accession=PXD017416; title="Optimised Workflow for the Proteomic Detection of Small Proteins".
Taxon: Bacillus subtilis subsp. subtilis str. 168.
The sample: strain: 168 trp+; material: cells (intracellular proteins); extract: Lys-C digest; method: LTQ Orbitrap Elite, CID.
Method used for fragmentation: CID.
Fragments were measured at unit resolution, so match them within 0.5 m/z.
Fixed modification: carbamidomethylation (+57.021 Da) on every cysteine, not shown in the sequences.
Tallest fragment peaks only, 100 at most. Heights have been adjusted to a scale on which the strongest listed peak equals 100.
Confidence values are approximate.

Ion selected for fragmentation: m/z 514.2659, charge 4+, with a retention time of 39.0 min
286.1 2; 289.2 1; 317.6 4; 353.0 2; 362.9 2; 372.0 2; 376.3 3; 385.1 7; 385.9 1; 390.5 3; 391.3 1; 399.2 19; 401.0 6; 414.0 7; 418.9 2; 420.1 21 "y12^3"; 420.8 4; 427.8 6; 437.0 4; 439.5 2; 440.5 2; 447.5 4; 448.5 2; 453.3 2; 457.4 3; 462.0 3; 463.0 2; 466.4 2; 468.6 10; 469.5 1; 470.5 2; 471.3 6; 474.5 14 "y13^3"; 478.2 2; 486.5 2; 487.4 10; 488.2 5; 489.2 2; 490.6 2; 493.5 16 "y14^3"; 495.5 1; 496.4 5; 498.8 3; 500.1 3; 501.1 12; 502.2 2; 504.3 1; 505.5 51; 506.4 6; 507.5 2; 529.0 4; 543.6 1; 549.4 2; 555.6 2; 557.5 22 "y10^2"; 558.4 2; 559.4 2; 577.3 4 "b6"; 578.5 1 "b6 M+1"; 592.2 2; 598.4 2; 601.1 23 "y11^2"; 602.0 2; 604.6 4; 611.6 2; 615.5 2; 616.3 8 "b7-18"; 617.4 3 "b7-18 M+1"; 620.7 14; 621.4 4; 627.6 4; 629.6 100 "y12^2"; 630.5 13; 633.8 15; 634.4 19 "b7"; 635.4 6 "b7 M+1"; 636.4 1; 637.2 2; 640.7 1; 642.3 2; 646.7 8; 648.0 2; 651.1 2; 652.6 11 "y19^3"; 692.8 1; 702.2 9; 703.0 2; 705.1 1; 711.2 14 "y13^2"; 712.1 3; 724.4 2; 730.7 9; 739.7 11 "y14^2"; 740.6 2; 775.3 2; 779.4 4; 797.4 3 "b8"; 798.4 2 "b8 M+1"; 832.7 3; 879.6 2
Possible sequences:
- VGSFDAGYGSGYLARIVGHK, probability 0.99
Modified residues: none
Formula: C93H140N26O27
Mass error: -1.8 ppm
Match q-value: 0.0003
Protein match: 1,4-dihydroxy-2-naphthoyl-CoA synthase (menB, P23966)